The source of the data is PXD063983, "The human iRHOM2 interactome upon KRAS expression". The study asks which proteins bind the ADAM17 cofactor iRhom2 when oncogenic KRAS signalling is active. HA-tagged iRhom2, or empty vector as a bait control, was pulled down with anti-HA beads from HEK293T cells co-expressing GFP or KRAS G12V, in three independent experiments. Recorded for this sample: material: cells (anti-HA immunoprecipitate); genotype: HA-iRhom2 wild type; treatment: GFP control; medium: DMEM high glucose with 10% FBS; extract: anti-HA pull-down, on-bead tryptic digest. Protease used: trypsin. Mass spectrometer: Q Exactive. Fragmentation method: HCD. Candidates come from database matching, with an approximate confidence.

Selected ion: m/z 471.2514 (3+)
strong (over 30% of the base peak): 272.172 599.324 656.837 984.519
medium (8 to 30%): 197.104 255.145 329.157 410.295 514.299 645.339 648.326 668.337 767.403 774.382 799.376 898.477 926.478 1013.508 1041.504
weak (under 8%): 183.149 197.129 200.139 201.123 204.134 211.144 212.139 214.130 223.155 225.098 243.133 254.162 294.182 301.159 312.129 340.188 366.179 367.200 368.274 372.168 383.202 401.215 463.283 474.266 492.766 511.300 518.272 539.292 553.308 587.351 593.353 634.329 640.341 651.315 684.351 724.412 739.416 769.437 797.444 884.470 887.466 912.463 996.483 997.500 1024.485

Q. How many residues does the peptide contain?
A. The peptide is 12 residues long.

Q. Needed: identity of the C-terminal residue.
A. Residue: arginine (R).

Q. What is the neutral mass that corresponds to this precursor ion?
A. In daltons, 1410.732, from (m/z − 1.00728) × 3.

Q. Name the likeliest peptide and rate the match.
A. VN[+0.9840]GRPLEMIEPR
Posterior probability: 0.99

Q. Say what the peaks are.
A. internal-PL-CO 183.149 | internal-PL 211.144 | internal-GR 214.130 | internal-LE 243.133 | y2-H2O 254.162 | y2-NH3 255.145 | y2 272.172 | internal-N[+0.9840]GR 329.157 | internal-PLE 340.188 | y3-H2O 383.202 | y3 401.215 | y8^2+ 492.766 | y4 514.299 | y10^2+ 599.324 | y5 645.339 | y11-NH3^2+ 648.326 | y11^2+ 656.837 | b7 767.403 | y6 774.382 | y7 887.466 | y8 984.519

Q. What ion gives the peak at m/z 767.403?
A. At m/z 767.403: b7, corresponding to the first 7 residues (VNGRPLE), charge 1+.